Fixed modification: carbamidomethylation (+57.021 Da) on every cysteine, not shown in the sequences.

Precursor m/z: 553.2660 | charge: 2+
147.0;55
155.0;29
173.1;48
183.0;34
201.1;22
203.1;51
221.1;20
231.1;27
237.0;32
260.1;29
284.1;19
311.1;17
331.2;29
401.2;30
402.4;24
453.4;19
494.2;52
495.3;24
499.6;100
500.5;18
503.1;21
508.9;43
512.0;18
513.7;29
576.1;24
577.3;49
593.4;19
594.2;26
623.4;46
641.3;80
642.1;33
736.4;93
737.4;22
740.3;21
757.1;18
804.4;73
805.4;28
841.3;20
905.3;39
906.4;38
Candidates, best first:
  EATYM[+15.9949]YAIK | 99%
Modified residues: oxidation on M5 | Elemental formula: C50H76N10O16S | Theoretical neutral mass: 1104.5161 Da | Mass error: +1.2 ppm | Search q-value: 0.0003 | Protein match: Glutamate dehydrogenase (gluD, D6GU59) | Observed mass: 1104.517 Da | Stretches of unproven order: E1-A2
Matched peaks: 641.3 = y5, 804.4 = y6, 147.0 = y1, 494.2 = y4, 173.1 = a2, 905.3 = y7, 183.0 = b2-H2O, 642.1 = y5+i, 260.1 = y2, 331.2 = y3, 805.4 = y6+i, 594.2 = b5-H2O, 201.1 = b2, 453.4 = y7^2, 284.1 = b3-H2O

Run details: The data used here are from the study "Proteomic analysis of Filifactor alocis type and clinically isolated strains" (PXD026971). The sample is from Filifactor alocis. Sample details: material: cells; medium: fastidious anaerobe agar; time: 3 days; extract: tryptic digest (PreOmics iST). enzyme=trypsin. Instrument and fragmentation method: Orbitrap Fusion, HCD. Fragment tolerance: 0.5 m/z.